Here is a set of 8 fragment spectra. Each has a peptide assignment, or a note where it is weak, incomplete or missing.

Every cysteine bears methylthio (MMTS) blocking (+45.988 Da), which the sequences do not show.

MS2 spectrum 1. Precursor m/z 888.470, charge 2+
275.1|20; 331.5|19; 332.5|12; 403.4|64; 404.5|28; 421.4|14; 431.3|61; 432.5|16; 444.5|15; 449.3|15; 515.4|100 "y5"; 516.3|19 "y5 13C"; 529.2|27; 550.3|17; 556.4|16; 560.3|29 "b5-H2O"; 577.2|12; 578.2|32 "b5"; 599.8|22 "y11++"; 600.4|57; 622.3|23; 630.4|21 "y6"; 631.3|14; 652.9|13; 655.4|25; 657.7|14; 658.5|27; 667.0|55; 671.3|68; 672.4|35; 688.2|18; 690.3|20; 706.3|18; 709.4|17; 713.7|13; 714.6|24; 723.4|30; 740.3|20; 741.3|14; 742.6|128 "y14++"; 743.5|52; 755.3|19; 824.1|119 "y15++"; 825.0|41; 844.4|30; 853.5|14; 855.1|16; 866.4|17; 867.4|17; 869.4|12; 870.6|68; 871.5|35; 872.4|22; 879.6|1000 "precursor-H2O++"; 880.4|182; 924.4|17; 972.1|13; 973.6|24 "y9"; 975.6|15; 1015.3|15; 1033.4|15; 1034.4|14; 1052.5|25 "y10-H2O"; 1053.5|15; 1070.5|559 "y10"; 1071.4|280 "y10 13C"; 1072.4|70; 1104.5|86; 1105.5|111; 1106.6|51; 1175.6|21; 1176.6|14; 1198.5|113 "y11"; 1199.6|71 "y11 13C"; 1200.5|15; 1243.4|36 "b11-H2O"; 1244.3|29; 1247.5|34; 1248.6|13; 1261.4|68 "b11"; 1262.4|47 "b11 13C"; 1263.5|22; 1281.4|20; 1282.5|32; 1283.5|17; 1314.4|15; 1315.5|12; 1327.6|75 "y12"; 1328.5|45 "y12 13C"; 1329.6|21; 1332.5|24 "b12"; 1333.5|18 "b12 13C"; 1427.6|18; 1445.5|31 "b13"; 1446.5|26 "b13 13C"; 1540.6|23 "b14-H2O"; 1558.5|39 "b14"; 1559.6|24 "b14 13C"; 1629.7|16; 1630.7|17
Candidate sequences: {"EYGVEKPTELDALLAK": "near certain"}
Chemical formula: C80H130N18O27; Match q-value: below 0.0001

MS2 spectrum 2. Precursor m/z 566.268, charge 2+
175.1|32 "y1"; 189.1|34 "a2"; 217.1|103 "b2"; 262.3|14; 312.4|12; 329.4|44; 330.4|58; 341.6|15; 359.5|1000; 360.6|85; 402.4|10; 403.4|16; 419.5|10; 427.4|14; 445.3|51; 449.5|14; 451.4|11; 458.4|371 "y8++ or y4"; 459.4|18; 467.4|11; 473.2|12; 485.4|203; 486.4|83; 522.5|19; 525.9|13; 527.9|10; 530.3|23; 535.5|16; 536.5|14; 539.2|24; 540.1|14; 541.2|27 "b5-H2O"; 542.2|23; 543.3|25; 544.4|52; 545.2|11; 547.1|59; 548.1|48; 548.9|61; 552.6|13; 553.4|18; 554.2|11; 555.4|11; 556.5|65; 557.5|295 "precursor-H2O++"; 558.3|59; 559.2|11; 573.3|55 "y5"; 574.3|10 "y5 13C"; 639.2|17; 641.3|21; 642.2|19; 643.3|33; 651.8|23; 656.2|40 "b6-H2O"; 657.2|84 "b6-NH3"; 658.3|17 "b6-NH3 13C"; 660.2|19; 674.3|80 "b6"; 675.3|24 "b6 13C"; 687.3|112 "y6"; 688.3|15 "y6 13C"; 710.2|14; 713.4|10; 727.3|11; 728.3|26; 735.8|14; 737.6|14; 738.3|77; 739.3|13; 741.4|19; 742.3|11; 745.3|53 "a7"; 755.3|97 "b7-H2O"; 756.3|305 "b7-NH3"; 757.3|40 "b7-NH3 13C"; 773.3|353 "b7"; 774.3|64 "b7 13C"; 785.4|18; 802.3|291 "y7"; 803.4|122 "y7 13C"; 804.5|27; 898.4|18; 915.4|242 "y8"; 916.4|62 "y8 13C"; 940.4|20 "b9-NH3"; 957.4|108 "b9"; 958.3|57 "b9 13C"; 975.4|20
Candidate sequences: {"SEIDNDVPSR": "near certain"}
Chemical formula: C45H74N14O20; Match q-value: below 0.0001; From protein: Pentatricopeptide repeat-containing protein 2, mitochondrial (BEMITA_LOCUS13126, A0A9P0F763)

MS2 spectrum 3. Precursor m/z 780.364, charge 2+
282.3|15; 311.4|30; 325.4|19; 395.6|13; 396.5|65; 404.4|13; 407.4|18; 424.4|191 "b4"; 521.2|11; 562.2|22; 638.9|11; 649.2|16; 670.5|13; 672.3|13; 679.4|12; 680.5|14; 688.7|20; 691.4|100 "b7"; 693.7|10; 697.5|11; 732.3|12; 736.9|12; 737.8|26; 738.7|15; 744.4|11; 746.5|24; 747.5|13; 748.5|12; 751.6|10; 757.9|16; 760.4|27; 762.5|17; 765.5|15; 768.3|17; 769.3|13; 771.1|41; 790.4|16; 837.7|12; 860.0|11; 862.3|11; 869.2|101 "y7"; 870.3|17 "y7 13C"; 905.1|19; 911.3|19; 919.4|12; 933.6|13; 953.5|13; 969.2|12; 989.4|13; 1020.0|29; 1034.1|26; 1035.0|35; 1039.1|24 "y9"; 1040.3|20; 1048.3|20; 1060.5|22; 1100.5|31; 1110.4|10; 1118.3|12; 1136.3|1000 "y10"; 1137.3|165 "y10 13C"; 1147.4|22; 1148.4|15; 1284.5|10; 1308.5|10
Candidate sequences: {"VNPIPGIGYEDEQE": "near certain"}
Chemical formula: C68H102N16O26; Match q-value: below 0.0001; From protein: Uncharacterized protein (BEMITA_LOCUS3191, A0A9P0A0N4)

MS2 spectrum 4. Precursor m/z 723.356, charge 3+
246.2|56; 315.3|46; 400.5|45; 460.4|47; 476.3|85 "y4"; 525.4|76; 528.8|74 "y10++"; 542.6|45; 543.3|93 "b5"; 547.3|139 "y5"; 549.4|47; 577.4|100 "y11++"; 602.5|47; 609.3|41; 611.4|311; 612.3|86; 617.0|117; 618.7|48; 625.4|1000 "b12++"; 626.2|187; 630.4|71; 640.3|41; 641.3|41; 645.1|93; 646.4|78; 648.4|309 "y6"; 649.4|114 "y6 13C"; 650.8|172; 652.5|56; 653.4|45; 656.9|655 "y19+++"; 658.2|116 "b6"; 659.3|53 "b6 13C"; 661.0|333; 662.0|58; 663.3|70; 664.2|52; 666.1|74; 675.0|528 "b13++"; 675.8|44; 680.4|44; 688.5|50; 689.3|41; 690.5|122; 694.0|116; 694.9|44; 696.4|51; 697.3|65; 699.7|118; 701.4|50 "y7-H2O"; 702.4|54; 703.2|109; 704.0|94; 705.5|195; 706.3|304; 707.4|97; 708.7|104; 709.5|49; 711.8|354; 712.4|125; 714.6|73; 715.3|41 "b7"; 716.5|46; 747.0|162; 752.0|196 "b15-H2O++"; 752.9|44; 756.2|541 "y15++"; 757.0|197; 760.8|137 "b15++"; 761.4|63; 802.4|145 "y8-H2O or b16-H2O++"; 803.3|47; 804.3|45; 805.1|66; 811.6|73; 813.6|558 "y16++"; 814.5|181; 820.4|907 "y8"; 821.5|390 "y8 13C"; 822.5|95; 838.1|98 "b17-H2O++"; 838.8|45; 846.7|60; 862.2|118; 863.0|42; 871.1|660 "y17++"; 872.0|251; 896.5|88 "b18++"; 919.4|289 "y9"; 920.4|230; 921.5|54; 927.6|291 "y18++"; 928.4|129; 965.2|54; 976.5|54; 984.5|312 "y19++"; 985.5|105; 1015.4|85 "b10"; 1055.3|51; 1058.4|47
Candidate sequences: {"AENLDDGGRSPHVTATAVTTR": "very likely"}
Chemical formula: C88H146N30O34; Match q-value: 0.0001; From protein: Moesin/ezrin/radixin homolog 1 (BEMITA_LOCUS9618, A0A9P0AFY3)

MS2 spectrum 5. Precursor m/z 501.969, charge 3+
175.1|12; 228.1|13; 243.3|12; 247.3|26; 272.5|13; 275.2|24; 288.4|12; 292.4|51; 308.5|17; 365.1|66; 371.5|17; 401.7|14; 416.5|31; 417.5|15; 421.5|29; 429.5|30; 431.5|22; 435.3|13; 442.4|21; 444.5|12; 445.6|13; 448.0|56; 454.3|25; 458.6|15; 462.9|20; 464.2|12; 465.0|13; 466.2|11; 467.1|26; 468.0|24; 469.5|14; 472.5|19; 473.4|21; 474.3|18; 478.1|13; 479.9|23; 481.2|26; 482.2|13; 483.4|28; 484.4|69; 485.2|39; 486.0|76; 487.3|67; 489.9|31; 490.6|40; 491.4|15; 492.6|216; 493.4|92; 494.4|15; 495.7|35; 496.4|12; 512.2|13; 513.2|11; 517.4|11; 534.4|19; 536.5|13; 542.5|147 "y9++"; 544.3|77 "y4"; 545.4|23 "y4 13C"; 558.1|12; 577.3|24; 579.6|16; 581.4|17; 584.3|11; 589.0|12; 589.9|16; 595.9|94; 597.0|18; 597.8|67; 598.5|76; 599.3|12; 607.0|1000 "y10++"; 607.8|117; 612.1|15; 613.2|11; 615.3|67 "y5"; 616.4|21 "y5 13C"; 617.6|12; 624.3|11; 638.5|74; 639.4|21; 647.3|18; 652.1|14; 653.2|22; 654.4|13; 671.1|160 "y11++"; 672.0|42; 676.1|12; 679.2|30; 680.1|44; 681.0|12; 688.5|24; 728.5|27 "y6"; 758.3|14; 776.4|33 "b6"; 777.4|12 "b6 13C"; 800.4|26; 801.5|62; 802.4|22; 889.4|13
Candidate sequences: {"YKELLELAQLRK": "near certain"}
Chemical formula: C69H118N18O19; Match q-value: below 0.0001; From protein: Spectrin beta chain (BEMITA_LOCUS6349, A0A9P0F436)

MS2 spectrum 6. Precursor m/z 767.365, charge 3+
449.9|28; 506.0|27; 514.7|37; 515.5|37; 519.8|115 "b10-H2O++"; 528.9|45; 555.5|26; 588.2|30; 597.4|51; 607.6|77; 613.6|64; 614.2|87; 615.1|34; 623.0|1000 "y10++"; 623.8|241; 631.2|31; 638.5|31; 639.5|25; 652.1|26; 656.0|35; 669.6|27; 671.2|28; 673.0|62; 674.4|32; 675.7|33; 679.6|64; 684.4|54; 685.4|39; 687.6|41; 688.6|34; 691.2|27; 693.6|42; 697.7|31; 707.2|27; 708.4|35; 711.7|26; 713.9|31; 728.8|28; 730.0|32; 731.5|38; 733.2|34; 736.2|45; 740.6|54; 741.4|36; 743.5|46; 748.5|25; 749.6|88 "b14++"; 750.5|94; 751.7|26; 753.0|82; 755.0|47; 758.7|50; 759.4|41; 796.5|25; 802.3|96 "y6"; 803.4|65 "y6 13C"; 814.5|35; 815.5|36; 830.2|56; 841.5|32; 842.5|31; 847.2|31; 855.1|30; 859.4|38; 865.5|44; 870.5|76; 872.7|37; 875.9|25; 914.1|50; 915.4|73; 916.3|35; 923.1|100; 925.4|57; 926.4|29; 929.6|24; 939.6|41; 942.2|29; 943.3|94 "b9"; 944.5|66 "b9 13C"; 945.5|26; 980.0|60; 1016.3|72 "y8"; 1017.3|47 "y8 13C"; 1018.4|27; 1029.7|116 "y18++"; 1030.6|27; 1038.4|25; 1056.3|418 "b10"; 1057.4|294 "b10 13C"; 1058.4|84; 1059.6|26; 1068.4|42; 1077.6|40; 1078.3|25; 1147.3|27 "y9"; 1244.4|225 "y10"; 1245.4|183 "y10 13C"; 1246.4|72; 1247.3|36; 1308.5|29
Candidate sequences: {"LEAEKDGVTIPMTLEDYCVK": "near certain"}
Chemical formula: C99H162N22O34S3; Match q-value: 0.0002; From protein: UBC core domain-containing protein (BEMITA_LOCUS11093, A0A9P0G5S2)

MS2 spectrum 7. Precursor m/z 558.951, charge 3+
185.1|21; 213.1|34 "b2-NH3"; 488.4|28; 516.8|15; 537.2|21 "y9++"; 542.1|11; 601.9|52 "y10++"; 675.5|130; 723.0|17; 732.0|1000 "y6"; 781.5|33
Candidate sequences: {"TKDQELVEWLSNGR": "toss-up"}

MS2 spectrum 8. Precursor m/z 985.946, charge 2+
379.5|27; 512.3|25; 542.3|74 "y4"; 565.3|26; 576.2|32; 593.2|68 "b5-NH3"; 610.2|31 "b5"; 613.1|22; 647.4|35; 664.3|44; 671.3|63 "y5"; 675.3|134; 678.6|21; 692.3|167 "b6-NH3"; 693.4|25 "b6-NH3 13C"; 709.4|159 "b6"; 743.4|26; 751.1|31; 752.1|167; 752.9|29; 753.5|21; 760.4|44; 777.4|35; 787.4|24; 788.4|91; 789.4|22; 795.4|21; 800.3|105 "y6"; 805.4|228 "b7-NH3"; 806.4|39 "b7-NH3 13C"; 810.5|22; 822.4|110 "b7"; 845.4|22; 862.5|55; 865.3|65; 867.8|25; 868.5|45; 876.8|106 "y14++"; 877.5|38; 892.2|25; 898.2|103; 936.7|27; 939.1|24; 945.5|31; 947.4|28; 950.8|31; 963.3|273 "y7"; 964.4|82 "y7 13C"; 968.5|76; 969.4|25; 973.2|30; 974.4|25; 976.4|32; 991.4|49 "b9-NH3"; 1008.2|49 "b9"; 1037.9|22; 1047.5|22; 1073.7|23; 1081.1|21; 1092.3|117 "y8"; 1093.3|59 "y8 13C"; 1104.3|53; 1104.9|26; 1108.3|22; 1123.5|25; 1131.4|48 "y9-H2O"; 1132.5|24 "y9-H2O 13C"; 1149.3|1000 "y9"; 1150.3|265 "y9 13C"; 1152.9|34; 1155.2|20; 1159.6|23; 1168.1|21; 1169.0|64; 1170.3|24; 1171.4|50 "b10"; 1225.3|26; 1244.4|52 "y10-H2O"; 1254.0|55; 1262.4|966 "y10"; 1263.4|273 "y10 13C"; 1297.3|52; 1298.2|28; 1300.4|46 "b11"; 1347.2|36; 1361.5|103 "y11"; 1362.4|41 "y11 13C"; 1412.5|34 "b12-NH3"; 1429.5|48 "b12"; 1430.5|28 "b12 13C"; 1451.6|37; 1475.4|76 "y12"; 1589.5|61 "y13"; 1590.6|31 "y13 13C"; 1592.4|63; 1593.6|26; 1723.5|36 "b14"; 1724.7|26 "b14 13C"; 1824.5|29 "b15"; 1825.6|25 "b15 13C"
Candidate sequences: {"AFYNNVLGEYEEYMTK": "near certain"}
Chemical formula: C90H127N19O29S; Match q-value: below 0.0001; From protein: Ornithine aminotransferase (BEMITA_LOCUS4368, A0A9P0A677)

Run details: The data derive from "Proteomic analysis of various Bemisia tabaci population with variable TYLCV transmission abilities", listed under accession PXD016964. The sample derives from Bemisia tabaci. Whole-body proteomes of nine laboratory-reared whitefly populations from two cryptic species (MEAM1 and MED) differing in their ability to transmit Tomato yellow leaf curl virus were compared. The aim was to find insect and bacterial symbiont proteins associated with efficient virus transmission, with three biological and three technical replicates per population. Recorded for this sample: material: whole adult insects; medium: cotton seedlings. The enzyme used for digestion was trypsin. Run on LTQ Orbitrap Velos. Fragment masses are of low resolution, good to about 0.5 m/z.